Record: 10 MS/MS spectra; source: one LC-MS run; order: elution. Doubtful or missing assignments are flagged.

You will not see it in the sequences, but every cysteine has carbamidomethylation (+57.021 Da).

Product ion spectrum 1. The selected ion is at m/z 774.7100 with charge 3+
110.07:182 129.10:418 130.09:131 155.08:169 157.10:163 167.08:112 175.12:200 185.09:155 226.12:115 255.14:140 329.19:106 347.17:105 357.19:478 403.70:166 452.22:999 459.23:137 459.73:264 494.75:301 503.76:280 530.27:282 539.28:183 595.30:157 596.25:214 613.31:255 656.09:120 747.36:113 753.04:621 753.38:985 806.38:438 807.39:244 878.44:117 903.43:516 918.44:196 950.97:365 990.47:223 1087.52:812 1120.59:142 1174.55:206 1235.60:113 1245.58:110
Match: QAAARDPPAGAAASPSPPLSSCSR (0.90)
Modified residues: only the fixed ones | Chemical formula: C95H156N32O34S | Measured neutral mass: 2321.108 Da
Fragment annotation: 157.10 -> SP-28 internal; 167.08 -> SP-18 internal; 175.12 -> y1; 185.09 -> SP internal; 226.12 -> PAG internal; 347.17 -> b7-17^2; 403.70 -> y7^2; 452.22 -> y8^2; 459.23 -> b10-18^2; 459.73 -> b10-17^2; 494.75 -> b11-18^2; 503.76 -> b11^2; 530.27 -> b12-18^2; 539.28 -> b12^2; 595.30 -> b6-18; 596.25 -> y5; 613.31 -> b6; 806.38 -> y7; 807.39 -> b18^2; 878.44 -> b9; 903.43 -> y8; 918.44 -> b10-17; 950.97 -> b21^2; 990.47 -> y9; 1087.52 -> y10; 1174.55 -> y11; 1235.60 -> b14; 1245.58 -> y12

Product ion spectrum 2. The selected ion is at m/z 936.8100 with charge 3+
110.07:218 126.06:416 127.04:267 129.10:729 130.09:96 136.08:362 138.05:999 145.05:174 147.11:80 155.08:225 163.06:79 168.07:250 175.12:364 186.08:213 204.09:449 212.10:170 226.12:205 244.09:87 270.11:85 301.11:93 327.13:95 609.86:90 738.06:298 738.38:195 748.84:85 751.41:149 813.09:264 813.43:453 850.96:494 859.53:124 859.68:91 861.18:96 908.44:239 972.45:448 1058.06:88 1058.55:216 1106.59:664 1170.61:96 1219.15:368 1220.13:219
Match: GDAGAPGAPGGKGDAGAPGERGPPGLAGAPGLR (0.90)
Modified residues: none | Chemical formula: C118H190N40O40 | Measured neutral mass: 2807.408 Da
Fragment annotation: 175.12 -> y1; 212.10 -> PGG internal; 226.12 -> GAP internal; 244.09 -> b3; 301.11 -> b4; 609.86 -> y13^2; 751.41 -> y16^2; 850.96 -> y19^2; 1058.06 -> y24^2; 1106.59 -> y25^2; 1170.61 -> y27^2; 1219.15 -> y28^2

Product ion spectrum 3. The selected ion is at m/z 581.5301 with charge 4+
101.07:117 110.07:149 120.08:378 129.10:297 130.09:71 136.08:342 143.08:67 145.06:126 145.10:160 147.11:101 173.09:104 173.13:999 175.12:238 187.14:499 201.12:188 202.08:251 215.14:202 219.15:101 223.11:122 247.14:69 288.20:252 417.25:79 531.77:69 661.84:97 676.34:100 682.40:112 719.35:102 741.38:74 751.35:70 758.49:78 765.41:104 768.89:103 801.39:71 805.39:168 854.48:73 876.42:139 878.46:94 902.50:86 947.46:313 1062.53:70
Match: SLSGGASYVDFLCHM(ox)HKEIR (0.90)
Modified residues: oxidation on M15 | Chemical formula: C100H155N29O31S2 | Measured neutral mass: 2322.091 Da
Fragment annotation: 110.07 -> H immonium; 120.08 -> F immonium; 136.08 -> Y immonium; 145.06 -> SG internal; 173.13 -> a2; 175.12 -> y1; 201.12 -> b2; 202.08 -> SGG internal; 288.20 -> y2; 417.25 -> y3; 682.40 -> y5; 719.35 -> y11-64^2; 751.35 -> y11^2; 902.50 -> y7-64; 1062.53 -> y8-64

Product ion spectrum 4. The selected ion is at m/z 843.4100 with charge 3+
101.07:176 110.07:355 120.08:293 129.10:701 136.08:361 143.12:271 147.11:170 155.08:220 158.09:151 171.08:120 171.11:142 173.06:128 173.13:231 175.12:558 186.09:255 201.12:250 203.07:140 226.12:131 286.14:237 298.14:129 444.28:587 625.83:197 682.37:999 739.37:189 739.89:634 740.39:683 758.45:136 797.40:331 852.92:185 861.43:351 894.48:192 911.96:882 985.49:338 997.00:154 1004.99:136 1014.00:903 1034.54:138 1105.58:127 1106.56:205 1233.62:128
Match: LSDGQGFTQDDIQAGRVTYGATAR with an M+1 precursor (0.90)
Modified residues: none | Chemical formula: C106H167N33O39 | Measured neutral mass: 2527.208 Da (M+1 peak)
Fragment annotation: 101.07 -> Q immonium; 120.08 -> F immonium; 136.08 -> Y immonium; 158.09 -> y1-17; 173.06 -> DG internal; 173.13 -> a2; 175.12 -> y1; 186.09 -> GQ internal; 201.12 -> b2; 203.07 -> SD internal; 298.14 -> b3-18; 625.83 -> y12^2; 682.37 -> y13^2; 739.37 -> y7; 739.89 -> y14^2; 740.39 -> y14^2 isotope; 797.40 -> y15^2; 852.92 -> y16-17^2; 861.43 -> y16^2; 911.96 -> y17^2; 985.49 -> y18^2; 1004.99 -> y19-18^2; 1014.00 -> y19^2; 1034.54 -> y10-17; 1105.58 -> y11-17; 1233.62 -> y12-17

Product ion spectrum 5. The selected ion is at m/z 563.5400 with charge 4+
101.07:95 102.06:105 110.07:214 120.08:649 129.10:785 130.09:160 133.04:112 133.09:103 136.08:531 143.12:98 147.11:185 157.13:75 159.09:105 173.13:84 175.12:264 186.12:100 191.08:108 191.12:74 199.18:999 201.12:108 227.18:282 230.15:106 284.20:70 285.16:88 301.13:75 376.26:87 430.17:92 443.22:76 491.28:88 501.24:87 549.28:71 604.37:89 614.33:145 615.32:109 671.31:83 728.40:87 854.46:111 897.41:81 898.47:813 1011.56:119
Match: LLIQ(deam)YHEPELCSYLDTKK (0.65); or LLIQYHEPELCSYLDTKK with an M+1 precursor (0.25)
Measured neutral mass: 2250.131 Da
Fragment annotation (best match): 102.06 -> E immonium; 110.07 -> H immonium; 129.10 -> y1-18; 130.09 -> y1-17; 133.04 -> C(cam) immonium; 136.08 -> Y immonium; 147.11 -> y1; 199.18 -> a2; 227.18 -> b2; 230.15 -> TK internal; 301.13 -> YH internal; 376.26 -> y3; 491.28 -> y4; 604.37 -> y5; 854.46 -> y7; 898.47 -> b7

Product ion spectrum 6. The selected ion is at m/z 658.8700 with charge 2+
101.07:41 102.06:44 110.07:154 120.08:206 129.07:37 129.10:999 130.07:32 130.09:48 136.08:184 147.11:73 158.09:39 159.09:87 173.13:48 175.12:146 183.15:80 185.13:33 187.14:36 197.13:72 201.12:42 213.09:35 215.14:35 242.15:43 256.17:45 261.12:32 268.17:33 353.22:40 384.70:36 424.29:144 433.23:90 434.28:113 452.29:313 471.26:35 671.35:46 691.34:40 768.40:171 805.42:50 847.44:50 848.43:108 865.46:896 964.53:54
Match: (pyro)-QLKVPPYLGYR (0.99)
Modified residues: cyclisation to pyroglutamate on the N-terminus | Chemical formula: C64H97N15O15 | Measured neutral mass: 1315.725 Da
Fragment annotation: 101.07 -> Q immonium; 136.08 -> Y immonium; 158.09 -> y1-17; 175.12 -> y1; 197.13 -> a2; 261.12 -> PY internal; 353.22 -> b3; 384.70 -> y6^2; 424.29 -> a4; 433.23 -> y7^2; 434.28 -> b4-18; 452.29 -> b4; 471.26 -> PPYL internal; 671.35 -> y5; 691.34 -> PPYLGY internal; 768.40 -> y6; 848.43 -> y7-17; 865.46 -> y7; 964.53 -> y8

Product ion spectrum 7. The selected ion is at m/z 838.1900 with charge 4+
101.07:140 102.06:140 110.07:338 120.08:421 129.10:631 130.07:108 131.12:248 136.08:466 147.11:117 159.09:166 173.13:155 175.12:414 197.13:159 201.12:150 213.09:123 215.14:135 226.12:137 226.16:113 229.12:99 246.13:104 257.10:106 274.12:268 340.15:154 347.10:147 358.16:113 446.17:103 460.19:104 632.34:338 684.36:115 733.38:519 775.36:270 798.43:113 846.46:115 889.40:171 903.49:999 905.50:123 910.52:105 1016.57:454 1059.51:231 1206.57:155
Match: LCEGVPKDTLELLHQKDDQILGLTSQLER with an M+1 precursor (0.30); or LCEGVPKDTLELLHQKDDQ(deam)ILGLTSQLER (0.30); or LCEGVPKDTLELLHQ(deam)KDDQILGLTSQLER (0.30)
Measured neutral mass: 3348.731 Da (M+1 peak)
Fragment annotation (best match): 101.07 -> Q immonium; 102.06 -> E immonium; 110.07 -> H immonium; 175.12 -> y1; 197.13 -> VP internal; 215.14 -> TL internal; 226.16 -> PK internal; 246.13 -> a2; 274.12 -> b2; 347.10 -> CEG internal; 446.17 -> CEGV internal; 460.19 -> b4; 632.34 -> y5; 684.36 -> PKDTLE internal; 733.38 -> y6; 903.49 -> y8; 1016.57 -> y9

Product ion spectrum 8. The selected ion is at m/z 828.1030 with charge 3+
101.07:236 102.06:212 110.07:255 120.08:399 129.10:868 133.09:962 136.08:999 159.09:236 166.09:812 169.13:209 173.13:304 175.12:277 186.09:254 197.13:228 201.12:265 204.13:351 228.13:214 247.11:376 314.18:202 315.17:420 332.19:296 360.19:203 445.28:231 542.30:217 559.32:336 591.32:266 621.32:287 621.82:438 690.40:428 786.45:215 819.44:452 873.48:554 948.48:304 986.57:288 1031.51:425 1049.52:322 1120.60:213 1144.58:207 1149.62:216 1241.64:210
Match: GRTYIVEETVGQYLSNINLQGK (0.99)
Modified residues: none | Chemical formula: C109H176N30O36 | Measured neutral mass: 2481.287 Da
Fragment annotation: 101.07 -> Q immonium; 102.06 -> E immonium; 129.10 -> y1-18; 136.08 -> Y immonium; 173.13 -> TV-28 internal; 186.09 -> GQ internal; 201.12 -> TV internal; 204.13 -> y2; 228.13 -> NI internal; 314.18 -> y3-18; 315.17 -> y3-17; 332.19 -> y3; 445.28 -> y4; 542.30 -> y5-17; 559.32 -> y5; 591.32 -> b5; 690.40 -> b6; 786.45 -> y7; 819.44 -> b7; 873.48 -> y8; 948.48 -> b8; 986.57 -> y9; 1031.51 -> b9-18; 1049.52 -> b9; 1149.62 -> y10

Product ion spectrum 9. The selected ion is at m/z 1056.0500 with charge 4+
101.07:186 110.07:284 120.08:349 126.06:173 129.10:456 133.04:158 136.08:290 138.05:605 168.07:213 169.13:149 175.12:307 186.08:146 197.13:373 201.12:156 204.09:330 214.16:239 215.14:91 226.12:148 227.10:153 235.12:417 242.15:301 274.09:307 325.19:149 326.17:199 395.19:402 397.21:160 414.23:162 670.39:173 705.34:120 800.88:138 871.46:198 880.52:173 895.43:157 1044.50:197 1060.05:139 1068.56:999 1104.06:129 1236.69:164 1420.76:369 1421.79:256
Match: QLTACPELPHNVQEILGLAPPAEPHSPSPTASPLPLSPTR with an M+1 precursor (0.75); or QLTACPELPHN(deam)VQEILGLAPPAEPHSPSPTASPLPLSPTR (0.10); or QLTACPELPHNVQ(deam)EILGLAPPAEPHSPSPTASPLPLSPTR (0.05)
Measured neutral mass: 4220.171 Da (M+1 peak)
Fragment annotation (best match): 101.07 -> a1; 110.07 -> H immonium; 133.04 -> C(cam) immonium; 175.12 -> y1; 197.13 -> LT-18 internal; 201.12 -> LS internal; 214.16 -> a2; 215.14 -> LT internal; 227.10 -> PE internal; 235.12 -> PH internal; 242.15 -> b2; 325.19 -> b3-18; 326.17 -> b3-17; 395.19 -> PPAE internal; 397.21 -> b4-17; 414.23 -> b4; 670.39 -> y6; 800.88 -> b14-17^2; 871.46 -> y17^2; 880.52 -> y8; 895.43 -> b8-18; 1060.05 -> y21-17^2; 1068.56 -> y21^2; 1104.06 -> y22^2; 1236.69 -> y12; 1420.76 -> y14

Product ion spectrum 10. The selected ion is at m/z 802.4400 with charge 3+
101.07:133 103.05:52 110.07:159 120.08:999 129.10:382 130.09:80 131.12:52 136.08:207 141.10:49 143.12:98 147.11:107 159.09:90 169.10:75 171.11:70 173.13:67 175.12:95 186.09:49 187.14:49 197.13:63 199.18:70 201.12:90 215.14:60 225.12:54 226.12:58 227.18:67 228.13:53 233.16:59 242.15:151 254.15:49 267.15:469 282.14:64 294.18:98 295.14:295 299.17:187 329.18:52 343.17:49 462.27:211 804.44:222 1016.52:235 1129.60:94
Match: FFLQGIQLNTILPDARDPAFK with an M+1 precursor (0.90)
Modified residues: none | Chemical formula: C113H174N28O30 | Measured neutral mass: 2404.298 Da (M+1 peak)
Fragment annotation: 101.07 -> Q immonium; 120.08 -> F immonium; 129.10 -> y1-18; 130.09 -> y1-17; 141.10 -> PA-28 internal; 143.12 -> GI-28 internal; 147.11 -> y1; 169.10 -> PA internal; 171.11 -> GI internal; 186.09 -> QG internal; 187.14 -> TI-28 internal; 197.13 -> TI-18 internal; 199.18 -> IL-28 internal; 215.14 -> TI internal; 227.18 -> IL internal; 228.13 -> LN internal; 242.15 -> LQ internal; 267.15 -> a2; 294.18 -> y2; 295.14 -> b2; 299.17 -> LQG internal; 329.18 -> LNT internal; 462.27 -> y4; 804.44 -> y7; 1016.52 -> y9; 1129.60 -> y10

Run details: Species of origin: Homo sapiens. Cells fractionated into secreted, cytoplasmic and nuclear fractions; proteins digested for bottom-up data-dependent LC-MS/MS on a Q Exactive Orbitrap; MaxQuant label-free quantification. The peptides come from proteins digested with trypsin. Fragmentation | HCD.